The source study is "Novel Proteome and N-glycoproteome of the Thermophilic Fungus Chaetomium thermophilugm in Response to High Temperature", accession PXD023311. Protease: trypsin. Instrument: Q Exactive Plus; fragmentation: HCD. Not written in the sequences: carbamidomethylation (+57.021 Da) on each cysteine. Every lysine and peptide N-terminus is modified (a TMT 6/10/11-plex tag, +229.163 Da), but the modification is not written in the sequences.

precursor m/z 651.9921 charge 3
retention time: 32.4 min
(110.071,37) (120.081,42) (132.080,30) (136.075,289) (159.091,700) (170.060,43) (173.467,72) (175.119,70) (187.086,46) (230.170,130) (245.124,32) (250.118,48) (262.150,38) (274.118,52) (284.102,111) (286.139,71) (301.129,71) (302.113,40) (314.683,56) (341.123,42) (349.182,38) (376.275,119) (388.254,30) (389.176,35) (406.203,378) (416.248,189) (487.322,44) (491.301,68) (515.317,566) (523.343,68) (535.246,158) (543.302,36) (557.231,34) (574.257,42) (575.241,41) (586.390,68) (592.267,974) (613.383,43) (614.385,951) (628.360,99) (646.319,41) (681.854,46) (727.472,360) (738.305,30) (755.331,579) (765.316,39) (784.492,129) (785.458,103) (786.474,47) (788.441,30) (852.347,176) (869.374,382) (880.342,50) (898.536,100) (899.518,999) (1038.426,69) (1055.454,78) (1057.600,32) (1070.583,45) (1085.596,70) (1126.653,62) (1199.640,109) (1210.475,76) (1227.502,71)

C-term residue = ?
R, arginine.

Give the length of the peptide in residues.
15 residues in total.

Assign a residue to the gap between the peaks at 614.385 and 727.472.
Gap of 113.087 observed, consistent with residue mass 113.084 for leucine or isoleucine (L/I).

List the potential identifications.
WVVIGDWNYGEGSSR (0.99)

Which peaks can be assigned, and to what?
| m/z | ion |
|---|---|
| 136.075 | Y immonium |
| 159.091 | W immonium |
| 175.119 | y1 |
| 230.170 | cleaved tag |
| 245.124 | y2-NH3 |
| 262.150 | y2 |
| 274.118 | internal DW-CO |
| 286.139 | internal IGD |
| 301.129 | internal WN |
| 302.113 | internal DW |
| 349.182 | y3 |
| 388.254 | a1 |
| 389.176 | y4-NH3 |
| 406.203 | y4 |
| 416.248 | b1 |
| 487.322 | a2 |
| 515.317 | b2 |
| 535.246 | y5 |
| 574.257 | y6-H2O |
| 575.241 | y6-NH3 |
| 586.390 | a3 |
| 592.267 | y6 |
| 614.385 | b3 |
| 646.319 | precursor-NH3^3+ |
| 727.472 | b4 |
| 738.305 | y7-NH3 |
| 755.331 | y7 |
| 784.492 | b5 |
| 852.347 | y8-NH3 |
| 869.374 | y8 |
| 899.518 | b6 |
| 1038.426 | y9-NH3 |
| 1055.454 | y9 |
| 1057.600 | a7 |
| 1085.596 | b7 |
| 1199.640 | b8 |
| 1210.475 | y11-NH3 |
| 1227.502 | y11 |

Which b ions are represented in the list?
b1, b2, b3, b4, b5, b6, b7 and b8.

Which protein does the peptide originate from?
Aconitate hydratase, mitochondrial (CTHT_0048840, G0SB45, Chaetomium thermophilum), residues 641 to 655.

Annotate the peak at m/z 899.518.
m/z 899.518 corresponds to b6, i.e. the first 6 residues (WVVIGD), charge 1+.

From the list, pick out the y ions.
y1, y2, y3, y4, y5, y6, y7, y8, y9 and y11.